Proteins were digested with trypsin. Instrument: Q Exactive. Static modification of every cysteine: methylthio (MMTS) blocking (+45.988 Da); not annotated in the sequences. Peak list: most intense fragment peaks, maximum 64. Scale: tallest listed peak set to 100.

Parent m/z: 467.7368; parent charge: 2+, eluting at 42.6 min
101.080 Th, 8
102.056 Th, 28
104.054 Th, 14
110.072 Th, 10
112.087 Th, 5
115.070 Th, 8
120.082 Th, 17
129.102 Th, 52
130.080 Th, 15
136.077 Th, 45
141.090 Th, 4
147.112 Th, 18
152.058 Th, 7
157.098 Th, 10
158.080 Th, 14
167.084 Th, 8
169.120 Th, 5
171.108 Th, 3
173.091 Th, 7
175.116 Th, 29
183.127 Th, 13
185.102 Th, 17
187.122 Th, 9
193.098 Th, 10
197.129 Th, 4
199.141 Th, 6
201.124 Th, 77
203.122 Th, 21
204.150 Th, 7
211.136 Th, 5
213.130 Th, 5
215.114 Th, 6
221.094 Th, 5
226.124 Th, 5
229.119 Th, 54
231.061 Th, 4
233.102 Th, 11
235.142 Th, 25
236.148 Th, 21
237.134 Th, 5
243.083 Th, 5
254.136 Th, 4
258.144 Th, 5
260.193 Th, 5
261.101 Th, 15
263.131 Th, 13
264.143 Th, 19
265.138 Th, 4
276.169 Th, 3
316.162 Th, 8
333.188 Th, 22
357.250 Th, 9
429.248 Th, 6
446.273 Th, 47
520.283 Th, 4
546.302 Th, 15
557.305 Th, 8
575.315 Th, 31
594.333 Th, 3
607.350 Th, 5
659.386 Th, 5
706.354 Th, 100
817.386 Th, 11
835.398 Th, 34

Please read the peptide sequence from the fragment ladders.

The precursor's neutral mass is 933.459 Da, given m/z 467.7368 and charge 2+.

y ladder (C-terminus first), start = water + proton (19.018):
y1 175.116: +156.098 = R
y2 276.169: +101.053 = T
y3 333.188: +57.019 = G
y4 446.273: +113.085 = L/I
y5 575.315: +129.042 = E
y6 706.354: +131.039 = M
y7 835.398: +129.044 = E
Delta mass, final y ion to intact peptide (MH+): 99.07 = V

The spectrum is assigned to VEMELGTR, calculated mass 933.459 Da. The ladders do not distinguish L from I.

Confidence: very strong, 99%
Fragment assignments: Imm-E at 102.06; Imm-M at 104.05; Imm-R-NH3 at 112.09; y1 at 175.12; a2 at 201.12; b2 at 229.12; y2 at 276.17; y3-NH3 at 316.16; y3 at 333.19; y4-NH3 at 429.25; y4 at 446.27; y5-H2O at 557.31; y5 at 575.32; y6 at 706.35; y7-H2O at 817.39; y7 at 835.40